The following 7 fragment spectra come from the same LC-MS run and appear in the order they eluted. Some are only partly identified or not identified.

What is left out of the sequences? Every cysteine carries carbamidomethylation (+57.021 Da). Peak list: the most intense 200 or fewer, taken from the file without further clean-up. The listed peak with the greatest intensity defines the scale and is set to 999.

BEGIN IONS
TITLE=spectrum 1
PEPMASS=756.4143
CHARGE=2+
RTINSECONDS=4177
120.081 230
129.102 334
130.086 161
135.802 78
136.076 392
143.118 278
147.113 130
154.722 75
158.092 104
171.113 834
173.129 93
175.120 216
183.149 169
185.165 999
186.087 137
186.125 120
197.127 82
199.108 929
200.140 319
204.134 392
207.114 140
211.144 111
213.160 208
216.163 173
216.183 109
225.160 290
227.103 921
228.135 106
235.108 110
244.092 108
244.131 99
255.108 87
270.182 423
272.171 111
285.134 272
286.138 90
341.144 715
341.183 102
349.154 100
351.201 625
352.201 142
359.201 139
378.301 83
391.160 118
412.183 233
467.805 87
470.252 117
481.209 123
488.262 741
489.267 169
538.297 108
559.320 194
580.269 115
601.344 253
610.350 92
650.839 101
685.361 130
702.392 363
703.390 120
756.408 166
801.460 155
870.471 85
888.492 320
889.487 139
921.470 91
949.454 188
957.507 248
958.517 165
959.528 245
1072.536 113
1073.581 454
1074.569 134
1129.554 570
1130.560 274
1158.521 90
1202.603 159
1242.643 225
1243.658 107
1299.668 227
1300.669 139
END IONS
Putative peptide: VLPENASVTLHFGK
Reliability: 99%
Competing matches: none close
Share of listed intensity explained: 42%; Organism: Proteus mirabilis; Precursor neutral mass: 1510.814 Da; Order not shown by the fragments: V1-L2
Interpreted peaks: 120.081 immonium F, 129.102 y1-H2O, 130.086 y1-NH3, 147.113 y1, 185.165 a2, 186.125 y2-H2O, 204.134 y2, 213.160 b2, 341.144 int PEN, 351.201 y3, 352.201 y3 13C, 412.183 int PENA, 470.252 y4-H2O, 488.262 y4, 489.267 y4 13C, 601.344 y5, 685.361 y6-NH3, 702.392 y6, 703.390 y6 13C, 801.460 y7, 888.492 y8, 959.528 y9, 1073.581 y10, 1202.603 y11, 1299.668 y12, 1300.669 y12 13C

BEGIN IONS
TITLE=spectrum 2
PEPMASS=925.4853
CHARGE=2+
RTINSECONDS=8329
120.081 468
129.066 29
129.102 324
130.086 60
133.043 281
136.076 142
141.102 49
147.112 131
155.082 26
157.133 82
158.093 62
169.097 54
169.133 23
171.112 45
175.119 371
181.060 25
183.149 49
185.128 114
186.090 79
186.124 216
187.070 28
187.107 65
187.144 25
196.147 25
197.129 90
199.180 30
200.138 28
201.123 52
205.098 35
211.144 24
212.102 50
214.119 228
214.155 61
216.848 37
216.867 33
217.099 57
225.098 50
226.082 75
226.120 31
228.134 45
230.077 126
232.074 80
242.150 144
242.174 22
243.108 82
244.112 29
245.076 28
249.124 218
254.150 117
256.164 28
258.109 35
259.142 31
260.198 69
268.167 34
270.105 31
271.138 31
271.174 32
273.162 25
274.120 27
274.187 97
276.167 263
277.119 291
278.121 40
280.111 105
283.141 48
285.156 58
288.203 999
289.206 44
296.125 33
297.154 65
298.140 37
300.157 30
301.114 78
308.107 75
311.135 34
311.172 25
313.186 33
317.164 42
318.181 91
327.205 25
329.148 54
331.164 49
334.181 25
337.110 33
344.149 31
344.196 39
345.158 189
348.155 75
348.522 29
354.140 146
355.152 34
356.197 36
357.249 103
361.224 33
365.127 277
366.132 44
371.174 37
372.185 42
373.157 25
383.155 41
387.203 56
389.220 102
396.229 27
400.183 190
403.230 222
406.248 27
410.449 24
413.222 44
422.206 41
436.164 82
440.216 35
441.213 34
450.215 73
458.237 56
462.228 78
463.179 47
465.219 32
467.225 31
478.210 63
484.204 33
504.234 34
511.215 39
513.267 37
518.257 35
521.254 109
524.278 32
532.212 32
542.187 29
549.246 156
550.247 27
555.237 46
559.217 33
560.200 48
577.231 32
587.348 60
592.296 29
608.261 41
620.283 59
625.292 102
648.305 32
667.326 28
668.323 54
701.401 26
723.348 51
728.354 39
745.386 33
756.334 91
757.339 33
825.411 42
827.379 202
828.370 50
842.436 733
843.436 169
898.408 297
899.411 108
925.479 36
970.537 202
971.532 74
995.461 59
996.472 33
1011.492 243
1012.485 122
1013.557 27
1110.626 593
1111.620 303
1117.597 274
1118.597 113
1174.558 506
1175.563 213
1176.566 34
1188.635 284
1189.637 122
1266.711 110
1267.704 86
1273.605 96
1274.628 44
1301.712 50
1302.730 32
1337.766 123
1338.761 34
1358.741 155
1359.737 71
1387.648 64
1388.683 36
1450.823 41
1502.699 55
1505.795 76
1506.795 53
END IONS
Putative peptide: IACFGLAFKPNIDDLR
Reliability: 99%
Competing matches: none close
Share of listed intensity explained: 39%; Organism: Proteus mirabilis; Precursor neutral mass: 1848.956 Da; Order not shown by the fragments: I1-A2, N11-I12
Interpreted peaks: 120.081 immonium F, 133.043 immonium C(cam), 157.133 a2, 158.093 y1-NH3, 175.119 y1, 185.128 b2, 242.150 int GLA, 271.174 y2-NH3, 288.203 y2, 289.206 y2 13C, 317.164 a3, 318.181 int FGL, 345.158 b3, 365.127 int CFG, 366.132 int CFG 13C, 389.220 int FGLA, 403.230 y3, 436.164 int ACFG, 440.216 int PNID, 478.210 int CFGL, 518.257 y4, 521.254 a5, 549.246 b5, 550.247 b5 13C, 555.237 int PNIDD, 668.323 int PNIDDL, 728.354 y6-NH3, 745.386 y6, 825.411 y7-NH3, 842.436 y7, 843.436 y7 13C, 925.479 p^2+, 970.537 y8, 971.532 y8 13C, 1117.597 y9, 1118.597 y9 13C, 1188.635 y10, 1189.637 y10 13C, 1301.712 y11, 1358.741 y12, 1359.737 y12 13C, 1505.795 y13, 1506.795 y13 13C
Probably co-isolated: NVADIAGVPAQINIAEVR/2 at m/z 925.51, with 214.119 b2, 274.187 y2, 285.156 b3, 400.183 b4, 513.267 b5, 587.348 y5, 1110.626 y10, 1266.711 y12

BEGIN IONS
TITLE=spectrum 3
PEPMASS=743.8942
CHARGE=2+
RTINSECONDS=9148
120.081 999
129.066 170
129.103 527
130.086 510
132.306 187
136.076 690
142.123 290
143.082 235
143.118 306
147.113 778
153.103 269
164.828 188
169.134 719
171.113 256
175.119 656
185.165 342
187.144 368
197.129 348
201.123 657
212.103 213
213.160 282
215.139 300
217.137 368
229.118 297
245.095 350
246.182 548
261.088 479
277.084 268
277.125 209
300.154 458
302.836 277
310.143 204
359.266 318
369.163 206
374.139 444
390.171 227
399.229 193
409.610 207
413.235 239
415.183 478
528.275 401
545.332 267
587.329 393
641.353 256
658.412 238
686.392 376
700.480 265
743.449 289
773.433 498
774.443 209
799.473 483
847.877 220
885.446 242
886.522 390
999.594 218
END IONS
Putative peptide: NPM[Oxidation]ELIDIADLVK
Reliability: 99%
Competing matches: none close
Share of listed intensity explained: 32%; Organism: Proteus mirabilis; Precursor neutral mass: 1485.774 Da; Order not shown by the fragments: N1-P2, M3-E4, A9-D10
Interpreted peaks: 129.103 y1-H2O, 130.086 y1-NH3, 147.113 y1, 212.103 b2, 246.182 y2, 300.154 int DIA, 359.266 y3, 374.139 int PM[Oxidation]E, 390.171 int M[Oxidation]EL, 415.183 int DIAD, 545.332 y5, 658.412 y6, 773.433 y7, 774.443 y7 13C, 886.522 y8, 999.594 y9

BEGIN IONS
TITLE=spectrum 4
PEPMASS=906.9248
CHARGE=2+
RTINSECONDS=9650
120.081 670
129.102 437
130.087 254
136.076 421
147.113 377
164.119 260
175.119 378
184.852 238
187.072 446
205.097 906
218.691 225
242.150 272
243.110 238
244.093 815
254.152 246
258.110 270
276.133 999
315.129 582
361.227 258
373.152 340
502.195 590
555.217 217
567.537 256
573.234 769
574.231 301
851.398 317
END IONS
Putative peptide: [Gln->pyro-Glu]-QFGGEALLYGANFDEAK
Reliability: 90%
Competing matches: none close
Share of listed intensity explained: 57%; Organism: Proteus mirabilis; Precursor neutral mass: 1811.835 Da; Order not shown by the fragments: Q1-G4, L7-Y9, G10-A16
Interpreted peaks: 120.081 immonium F, 129.102 y1-H2O, 130.087 y1-NH3, 136.076 immonium Y, 147.113 y1, 243.110 int GAN, 244.093 int GGE, 258.110 int GEA, 315.129 int GGEA, 373.152 b4, 502.195 b5, 555.217 b6-H2O, 573.234 b6, 851.398 y8

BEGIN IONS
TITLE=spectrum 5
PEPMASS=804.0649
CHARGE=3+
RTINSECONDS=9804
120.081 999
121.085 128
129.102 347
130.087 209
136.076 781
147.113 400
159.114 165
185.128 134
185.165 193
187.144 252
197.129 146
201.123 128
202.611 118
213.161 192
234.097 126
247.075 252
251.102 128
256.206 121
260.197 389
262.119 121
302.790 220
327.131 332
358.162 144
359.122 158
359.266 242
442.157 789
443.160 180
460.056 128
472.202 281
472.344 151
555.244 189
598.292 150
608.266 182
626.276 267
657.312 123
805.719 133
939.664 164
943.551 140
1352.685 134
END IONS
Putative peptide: VSFPNDDLAVMDYNDELIVLK
Reliability: 90%
Competing matches: none close
Share of listed intensity explained: 68%; Organism: Proteus mirabilis; Precursor neutral mass: 2409.173 Da; Order not shown by the fragments: V1-V10, M11-Y13, N14-L17
Interpreted peaks: 120.081 immonium F, 121.085 immonium F 13C, 129.102 y1-H2O, 130.087 y1-NH3, 136.076 immonium Y, 147.113 y1, 159.114 a2, 260.197 y2, 327.131 int PND, 358.162 int DEL, 359.122 int NDE, 359.266 y3, 442.157 int PNDD, 443.160 int PNDD 13C, 472.202 int NDEL, 472.344 y4, 555.244 int PNDDL, 626.276 int PNDDLA, 943.551 y8, 1352.685 y11

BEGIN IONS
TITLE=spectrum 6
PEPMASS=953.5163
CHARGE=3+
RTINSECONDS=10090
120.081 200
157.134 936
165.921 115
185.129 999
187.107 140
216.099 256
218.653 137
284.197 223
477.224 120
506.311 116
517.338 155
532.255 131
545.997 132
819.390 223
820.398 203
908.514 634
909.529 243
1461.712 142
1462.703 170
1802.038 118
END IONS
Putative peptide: ALVSQSTQTLGVLVHDVSDPFFGTLVK
Reliability: 60%
Competing matches: none close
Precursor neutral mass: 2857.527 Da
Interpreted peaks: 120.081 immonium F, 157.134 a2, 185.129 b2, 187.107 int VS, 216.099 int SQ, 284.197 b3, 517.338 y5, 908.514 y8, 1461.712 y13, 1462.703 y13 13C

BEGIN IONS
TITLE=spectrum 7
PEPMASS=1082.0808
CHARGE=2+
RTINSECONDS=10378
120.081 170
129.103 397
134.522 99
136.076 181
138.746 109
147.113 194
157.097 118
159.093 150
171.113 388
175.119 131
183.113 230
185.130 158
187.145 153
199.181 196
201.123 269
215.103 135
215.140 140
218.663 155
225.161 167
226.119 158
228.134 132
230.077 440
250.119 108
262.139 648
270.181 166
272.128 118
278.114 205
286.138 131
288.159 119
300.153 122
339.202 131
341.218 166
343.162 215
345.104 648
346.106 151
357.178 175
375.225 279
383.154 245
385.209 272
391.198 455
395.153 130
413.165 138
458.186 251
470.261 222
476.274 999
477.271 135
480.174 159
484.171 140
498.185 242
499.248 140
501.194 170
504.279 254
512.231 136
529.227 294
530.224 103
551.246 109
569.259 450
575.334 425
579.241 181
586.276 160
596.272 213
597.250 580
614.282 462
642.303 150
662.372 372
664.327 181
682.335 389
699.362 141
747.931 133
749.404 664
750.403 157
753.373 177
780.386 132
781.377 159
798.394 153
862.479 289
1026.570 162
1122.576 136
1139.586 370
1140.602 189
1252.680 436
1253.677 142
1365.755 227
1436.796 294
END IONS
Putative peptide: LGVDNDIALLNYLSSVTIDK
Reliability: 99%
Competing matches: none close
Share of listed intensity explained: 67%; Organism: Proteus mirabilis; Precursor neutral mass: 2162.147 Da; Order not shown by the fragments: L1-G2, N11-Y12
Interpreted peaks: 129.103 y1-H2O, 136.076 immonium Y, 147.113 y1, 157.097 int GV, 171.113 b2, 183.113 int LS-H2O, 185.130 int IA, 187.145 int TI-CO, 201.123 int LS, 215.103 int VD, 215.140 int TI, 228.134 int LN, 230.077 int DN, 250.119 int NY-CO, 262.139 y2, 270.181 b3, 278.114 int NY, 300.153 int DIA, 341.218 int LLN, 343.162 int NDI, 345.104 int DND, 346.106 int DND 13C, 375.225 y3, 385.209 b4, 391.198 int LNY, 458.186 int DNDI, 476.274 y4, 499.248 b5, 504.279 int LLNY, 575.334 y5, 596.272 b6-H2O, 597.250 b6-NH3, 614.282 b6, 662.372 y6, 749.404 y7, 750.403 y7 13C, 780.386 b8-H2O, 781.377 b8-NH3, 798.394 b8, 862.479 y8, 1122.576 y10-NH3, 1139.586 y10, 1252.680 y11, 1253.677 y11 13C, 1365.755 y12, 1436.796 y13

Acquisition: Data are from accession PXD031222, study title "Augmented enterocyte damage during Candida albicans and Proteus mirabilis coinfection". The study's record names Candida albicans and Proteus mirabilis HI4320. The study asks why coinfection of enterocytes with Candida albicans and Proteus mirabilis causes more host cell damage than either microbe alone. For proteomics, P. mirabilis was grown in plain cell culture medium (KBM) or in Candida-conditioned KBM (CCM) for 5 h. Bacterial pellets (proteome) and supernatants (secretome) were analysed to compare hemolysin HpmA abundance. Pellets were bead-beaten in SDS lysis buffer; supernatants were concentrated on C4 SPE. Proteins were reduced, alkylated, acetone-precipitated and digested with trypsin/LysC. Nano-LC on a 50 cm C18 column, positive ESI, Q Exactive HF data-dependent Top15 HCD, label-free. The protease used was trypsin. Acquisition instrument: Q Exactive HF.